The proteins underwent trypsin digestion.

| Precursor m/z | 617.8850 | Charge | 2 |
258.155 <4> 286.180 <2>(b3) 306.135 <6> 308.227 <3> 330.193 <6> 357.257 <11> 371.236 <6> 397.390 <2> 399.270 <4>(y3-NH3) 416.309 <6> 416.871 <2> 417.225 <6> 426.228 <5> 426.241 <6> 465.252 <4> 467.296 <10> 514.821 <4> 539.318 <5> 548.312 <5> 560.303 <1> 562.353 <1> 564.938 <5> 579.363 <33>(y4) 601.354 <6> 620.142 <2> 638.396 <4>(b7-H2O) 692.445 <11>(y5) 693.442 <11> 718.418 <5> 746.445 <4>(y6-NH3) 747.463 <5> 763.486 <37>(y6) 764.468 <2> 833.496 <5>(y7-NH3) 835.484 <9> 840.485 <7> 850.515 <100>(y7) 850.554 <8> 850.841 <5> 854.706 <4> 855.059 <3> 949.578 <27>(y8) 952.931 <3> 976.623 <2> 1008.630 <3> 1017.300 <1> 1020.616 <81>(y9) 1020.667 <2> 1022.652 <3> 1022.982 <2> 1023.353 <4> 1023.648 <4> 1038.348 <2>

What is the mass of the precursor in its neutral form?
The neutral mass is 1233.755 Da, from (m/z − 1.00728) × 2.

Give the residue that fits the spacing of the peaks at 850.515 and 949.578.
That is a gap of 99.063, so it matches valine (V) (residue mass 99.068).

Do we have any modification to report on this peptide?
No reportable modification.

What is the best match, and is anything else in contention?
TIAVSALYIKR
Estimated confidence: near certain

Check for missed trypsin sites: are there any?
1, after K10.

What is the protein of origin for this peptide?
Hypoxanthine phosphoribosyltransferase (HGPRT, O96085), residues 167 to 177.

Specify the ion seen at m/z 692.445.
That's y5 at m/z 692.445, in other words the last 5 residues (LYIKR), charge 1+.